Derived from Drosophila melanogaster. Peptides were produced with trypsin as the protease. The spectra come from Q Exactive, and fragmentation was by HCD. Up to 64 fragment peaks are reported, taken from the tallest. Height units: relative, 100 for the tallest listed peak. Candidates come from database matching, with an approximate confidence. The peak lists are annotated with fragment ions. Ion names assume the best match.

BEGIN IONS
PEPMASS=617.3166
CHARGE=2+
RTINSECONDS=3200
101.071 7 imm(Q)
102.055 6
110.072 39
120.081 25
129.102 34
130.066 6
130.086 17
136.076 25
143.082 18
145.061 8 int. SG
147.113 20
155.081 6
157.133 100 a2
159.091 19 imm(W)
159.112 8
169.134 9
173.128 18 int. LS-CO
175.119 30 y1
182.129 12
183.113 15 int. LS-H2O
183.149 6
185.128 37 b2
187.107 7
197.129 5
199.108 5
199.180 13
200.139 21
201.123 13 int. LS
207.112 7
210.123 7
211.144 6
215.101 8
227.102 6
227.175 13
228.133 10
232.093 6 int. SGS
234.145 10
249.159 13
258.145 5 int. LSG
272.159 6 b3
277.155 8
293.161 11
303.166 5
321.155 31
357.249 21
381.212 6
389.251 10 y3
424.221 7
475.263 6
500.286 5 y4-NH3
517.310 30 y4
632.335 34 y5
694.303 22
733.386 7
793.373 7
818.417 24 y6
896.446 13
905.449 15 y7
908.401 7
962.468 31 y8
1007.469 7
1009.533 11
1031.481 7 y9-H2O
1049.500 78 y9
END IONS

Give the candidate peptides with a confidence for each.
{"ALSGSWDQTLR": "firm"}

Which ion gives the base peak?
That peak, m/z 157.133, is a2: the first 2 residues (AL), charge 1+, minus CO.

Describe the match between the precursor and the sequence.
Using the theoretical m/z of 617.3148, one obtains an error of +3.0 ppm.